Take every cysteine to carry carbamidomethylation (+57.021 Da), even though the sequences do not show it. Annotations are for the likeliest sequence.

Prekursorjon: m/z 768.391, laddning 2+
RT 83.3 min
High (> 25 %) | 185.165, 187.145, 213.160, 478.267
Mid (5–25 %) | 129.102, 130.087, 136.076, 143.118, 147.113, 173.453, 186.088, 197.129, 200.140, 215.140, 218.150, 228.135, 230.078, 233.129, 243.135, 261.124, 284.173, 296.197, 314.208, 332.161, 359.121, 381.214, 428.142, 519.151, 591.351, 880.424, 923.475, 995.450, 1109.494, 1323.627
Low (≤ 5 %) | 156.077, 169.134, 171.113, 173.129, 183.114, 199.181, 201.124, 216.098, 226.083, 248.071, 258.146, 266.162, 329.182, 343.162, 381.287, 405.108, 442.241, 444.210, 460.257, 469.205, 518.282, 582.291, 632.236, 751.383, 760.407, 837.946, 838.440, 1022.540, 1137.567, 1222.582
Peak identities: y1-H2O (129.102); y1-NH3 (130.087); Imm-Y (136.076); y1 (147.113); a2 (185.165); internal LT-CO (187.145); internal LT-H2O (197.129); y2-H2O (200.140); y2-NH3 (201.124); b2 (213.160); internal LT (215.140); y2 (218.150); internal LN (228.135); internal ND (230.078); internal PY-CO (233.129); internal PY (261.124); b3-H2O (296.197); b3 (314.208); internal TLN (329.182); internal PYA (332.161); internal LND (343.162); internal NDE (359.121); y3 (381.214); internal DEC (405.108); internal TLND (444.210); y4-H2O (460.257); y4 (478.267); internal NDEC (519.151); y5 (591.351); y6 (751.383); y7 (880.424); y8 (995.450); y9 (1109.494); b10-H2O (1137.567); y10 (1222.582); y11 (1323.627)
Best candidate: VLTLNDECIPYAK
Match confidence: 0.99
PTMs: only the fixed ones | Molecular formula: C68H110N16O22S | Calculated monoisotopic mass: 1534.7701 Da | Backbone bonds with an ion: 11 of 12 | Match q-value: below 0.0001 | Taxon: Fusobacterium nucleatum | Observed mass: 1534.767 Da | Order not shown by the fragments: V1-L2

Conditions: Sample: Fusobacterium nucleatum subsp. nucleatum ATCC 23726. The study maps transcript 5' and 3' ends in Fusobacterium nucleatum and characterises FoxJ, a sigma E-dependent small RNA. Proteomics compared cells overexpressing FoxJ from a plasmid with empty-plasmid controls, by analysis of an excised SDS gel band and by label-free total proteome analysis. Sample details: strain: ATCC 23726; material: cells; genome: NZ_CP028109.1. Digestion: trypsin. The fragmentation method was HCD, and the measurements were made on Orbitrap Fusion.